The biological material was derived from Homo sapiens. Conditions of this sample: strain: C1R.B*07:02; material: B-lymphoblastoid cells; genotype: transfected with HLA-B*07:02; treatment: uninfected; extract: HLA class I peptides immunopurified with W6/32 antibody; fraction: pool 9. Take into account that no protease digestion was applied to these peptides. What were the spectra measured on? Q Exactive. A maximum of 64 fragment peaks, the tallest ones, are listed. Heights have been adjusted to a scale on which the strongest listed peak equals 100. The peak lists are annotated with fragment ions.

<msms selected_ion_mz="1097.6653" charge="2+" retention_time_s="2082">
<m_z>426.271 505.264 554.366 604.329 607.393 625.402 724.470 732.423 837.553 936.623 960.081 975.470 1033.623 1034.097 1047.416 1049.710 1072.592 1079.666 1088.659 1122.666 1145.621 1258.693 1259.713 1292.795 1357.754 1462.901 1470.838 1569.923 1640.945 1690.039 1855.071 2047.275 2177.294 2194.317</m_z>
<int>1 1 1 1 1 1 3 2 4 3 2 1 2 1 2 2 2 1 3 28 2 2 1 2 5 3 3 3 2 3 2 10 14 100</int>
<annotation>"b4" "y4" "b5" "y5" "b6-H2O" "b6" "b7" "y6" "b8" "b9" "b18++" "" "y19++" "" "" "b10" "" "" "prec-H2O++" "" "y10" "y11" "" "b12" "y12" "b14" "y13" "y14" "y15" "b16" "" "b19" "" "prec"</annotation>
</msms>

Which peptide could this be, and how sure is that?
KPISKAVIVLNEGIKVQTKE (confidence 0.99)

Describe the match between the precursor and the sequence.
The theoretical m/z is 1097.6621, which gives an error of +2.9 ppm.

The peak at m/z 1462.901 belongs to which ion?
m/z 1462.901: b14, the first 14 residues (KPISKAVIVLNEGI), charge 1+.

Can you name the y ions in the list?
y4, y5, y6, y10, y11, y12, y13, y14, y15 and y19.